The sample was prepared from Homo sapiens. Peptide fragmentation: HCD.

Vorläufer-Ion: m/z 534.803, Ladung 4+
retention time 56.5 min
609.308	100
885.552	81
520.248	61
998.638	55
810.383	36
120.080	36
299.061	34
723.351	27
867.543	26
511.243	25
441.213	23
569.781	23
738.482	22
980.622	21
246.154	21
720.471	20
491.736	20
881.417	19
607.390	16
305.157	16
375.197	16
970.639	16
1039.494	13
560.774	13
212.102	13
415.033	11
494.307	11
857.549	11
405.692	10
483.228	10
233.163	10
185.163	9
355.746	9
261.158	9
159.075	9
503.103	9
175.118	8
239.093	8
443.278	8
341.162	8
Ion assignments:
* 609.308 = y5+
* 885.552 = b7+
* 520.248 = y10++
* 998.638 = b8+
* 810.383 = y7+
* 120.080 = imm(F)
* 723.351 = y6+
* 867.543 = b7-H2O+
* 511.243 = y10-H2O++
* 441.213 = y8++
* 569.781 = y11++
* 738.482 = b6+
* 980.622 = b8-H2O+
* 246.154 = y2+
* 720.471 = b6-H2O+
* 491.736 = y9++
* 881.417 = y8+
* 607.390 = b5-H2O+
* 305.157 = y5++
* 375.197 = y3+
* 970.639 = a8+
* 1039.494 = y10+
* 560.774 = y11-H2O++
* 212.102 = internal NP
* 494.307 = b4-H2O+
* 405.692 = y7++
* 483.228 = y9-NH3++
* 233.163 = internal LF-CO
* 261.158 = internal LF
* 159.075 = internal GT
* 175.118 = y1+
* 443.278 = b7++
Peptide: Q[+0.9840]LLRLLFLVGTASNPHEAR (confidence 50%); or LQ[+0.9840]LRLLFLVGTASNPHEAR (confidence 25%)
These differ by one swap of neighbours.
Precursor neutral mass: 2135.183 Da